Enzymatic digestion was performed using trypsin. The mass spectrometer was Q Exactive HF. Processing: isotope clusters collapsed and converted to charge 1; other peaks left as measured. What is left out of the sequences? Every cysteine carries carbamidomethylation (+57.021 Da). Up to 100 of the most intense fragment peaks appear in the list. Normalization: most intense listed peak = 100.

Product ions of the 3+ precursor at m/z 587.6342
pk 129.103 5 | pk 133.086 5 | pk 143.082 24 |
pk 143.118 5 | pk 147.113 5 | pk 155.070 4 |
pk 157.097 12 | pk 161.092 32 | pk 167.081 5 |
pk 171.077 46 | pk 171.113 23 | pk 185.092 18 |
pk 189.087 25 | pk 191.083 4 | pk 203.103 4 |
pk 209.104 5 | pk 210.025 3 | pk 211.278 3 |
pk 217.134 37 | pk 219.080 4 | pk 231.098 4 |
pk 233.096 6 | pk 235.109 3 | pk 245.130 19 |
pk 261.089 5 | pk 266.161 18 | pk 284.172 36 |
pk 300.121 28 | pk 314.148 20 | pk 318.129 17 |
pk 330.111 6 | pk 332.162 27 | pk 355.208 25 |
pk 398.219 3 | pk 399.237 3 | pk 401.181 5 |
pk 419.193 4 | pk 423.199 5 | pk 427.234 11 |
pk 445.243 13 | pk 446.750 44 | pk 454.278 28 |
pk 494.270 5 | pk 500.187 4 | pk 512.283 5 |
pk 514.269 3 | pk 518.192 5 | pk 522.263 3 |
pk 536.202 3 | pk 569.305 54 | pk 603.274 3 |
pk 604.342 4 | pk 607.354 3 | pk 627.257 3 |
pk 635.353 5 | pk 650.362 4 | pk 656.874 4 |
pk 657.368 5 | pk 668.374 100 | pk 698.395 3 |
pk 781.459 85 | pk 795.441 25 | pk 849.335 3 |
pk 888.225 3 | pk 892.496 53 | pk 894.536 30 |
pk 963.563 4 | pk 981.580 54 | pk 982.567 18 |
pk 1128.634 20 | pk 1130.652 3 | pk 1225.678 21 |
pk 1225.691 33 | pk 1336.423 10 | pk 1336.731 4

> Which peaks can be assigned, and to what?
147.113: y(1) +K, 284.172: y(2) +H, 355.208: y(3) +A, 454.278: y(4) +V, 569.305: y(5) +D, 668.374: y(6) +V, 781.459: y(7) +I, 894.536: y(8) +L, 981.580: y(9) +S, 1128.634: y(10) +F, 1225.691: y(11) +P, 656.874: y(12)^2 +S, 189.087: b(2) +ST, 318.129: b(3) +E, 536.202: b(5) +MS, 129.103: y(1)-18, 266.161: y(2)-18, 650.362: y(6)-18, 963.563: y(9)-18, 604.342: y(11)-18^2, 171.077: b(2)-18, 300.121: b(3)-18, 518.192: b(5)-18, 849.335: b(8)-18, 161.092: a(2), 143.118: int VA-28, 157.097: int SP-28, 167.081: int SP-18, 171.113: int VA, 185.092: int SP, 191.083: int MS-28, 203.103: int TE-28, 209.104: int AH, 217.134: int PF-28, 219.080: int MS, 231.098: int TE, 233.096: int EM-28, 235.109: int FS, 245.130: int PF, 261.089: int EM, 314.148: int SPF-18, 332.162: int SPF, 419.193: int SPFS, 423.199: int DVAH, 445.243: int PFSL

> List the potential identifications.
STEMSPFSLIVDVAHK
Confidence: very strong
Next best: none found

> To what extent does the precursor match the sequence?
By calculation the m/z is 587.6344, which means an error of -0.4 ppm.

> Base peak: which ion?
At m/z 668.374 the ion is y(6), which denotes the last 6 residues (VDVAHK), charge 1+.

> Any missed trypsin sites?
There are none.